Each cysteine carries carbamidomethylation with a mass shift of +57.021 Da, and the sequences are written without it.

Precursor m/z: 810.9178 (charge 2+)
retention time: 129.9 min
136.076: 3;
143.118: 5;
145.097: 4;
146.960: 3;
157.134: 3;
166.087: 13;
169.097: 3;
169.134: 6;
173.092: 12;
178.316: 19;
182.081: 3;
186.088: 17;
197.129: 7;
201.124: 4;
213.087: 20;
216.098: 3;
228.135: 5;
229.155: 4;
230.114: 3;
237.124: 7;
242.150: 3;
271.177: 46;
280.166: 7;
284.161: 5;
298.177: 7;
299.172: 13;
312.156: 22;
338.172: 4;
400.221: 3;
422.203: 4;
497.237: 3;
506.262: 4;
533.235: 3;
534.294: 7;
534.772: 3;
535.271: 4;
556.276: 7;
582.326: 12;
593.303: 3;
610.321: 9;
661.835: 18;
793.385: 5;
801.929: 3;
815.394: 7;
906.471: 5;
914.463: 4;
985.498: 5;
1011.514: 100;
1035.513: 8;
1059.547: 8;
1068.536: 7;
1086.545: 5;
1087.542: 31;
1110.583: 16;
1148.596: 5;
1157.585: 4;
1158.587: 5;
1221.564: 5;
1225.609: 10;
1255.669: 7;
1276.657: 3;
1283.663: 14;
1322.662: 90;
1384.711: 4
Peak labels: -
Match: unidentified

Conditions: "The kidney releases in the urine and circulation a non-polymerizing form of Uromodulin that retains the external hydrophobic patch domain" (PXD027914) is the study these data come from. Sample source (organism): Homo sapiens. Peptides were generated by digestion with chymotrypsin. Ion dissociation was performed by HCD.